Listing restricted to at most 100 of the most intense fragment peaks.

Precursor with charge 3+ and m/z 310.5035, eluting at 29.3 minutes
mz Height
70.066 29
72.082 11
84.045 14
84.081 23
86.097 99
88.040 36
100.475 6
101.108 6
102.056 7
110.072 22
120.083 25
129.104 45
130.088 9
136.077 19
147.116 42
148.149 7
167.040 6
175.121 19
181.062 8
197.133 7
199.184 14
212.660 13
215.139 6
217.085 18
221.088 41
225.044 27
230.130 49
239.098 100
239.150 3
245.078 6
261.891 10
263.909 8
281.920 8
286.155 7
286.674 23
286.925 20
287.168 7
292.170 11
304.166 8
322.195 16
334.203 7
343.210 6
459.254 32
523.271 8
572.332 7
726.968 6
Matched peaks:
- 175.121: y1 +R
- 322.195: y2 +F
- 459.254: y3 +H
- 230.130: y3++
- 572.332: y4 +I
- 286.674: y4++
- 343.210: y5++ +L
- 245.078: b2 +DE
- 88.040: a1
- 217.085: a2
- 84.045: imm. E-H2O
- 86.097: imm. L/I
- 102.056: imm. E
- 110.072: imm. H
- 120.083: imm. F
ID: DELIHFR
Confidence: good
Formula: C42H64N12O12
Monoisotopic mass: 928.4767 Da
Precursor mass error: +12.9 ppm
Organism: Homo sapiens
Observed mass: 928.489 Da

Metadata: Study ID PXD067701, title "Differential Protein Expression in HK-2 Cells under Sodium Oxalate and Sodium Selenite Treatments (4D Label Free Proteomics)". The material is from Homo sapiens. Recorded for this sample: strain: HK-2; material: cells. Digestion was done with trypsin. Instrument: Q Exactive (fragmentation by HCD).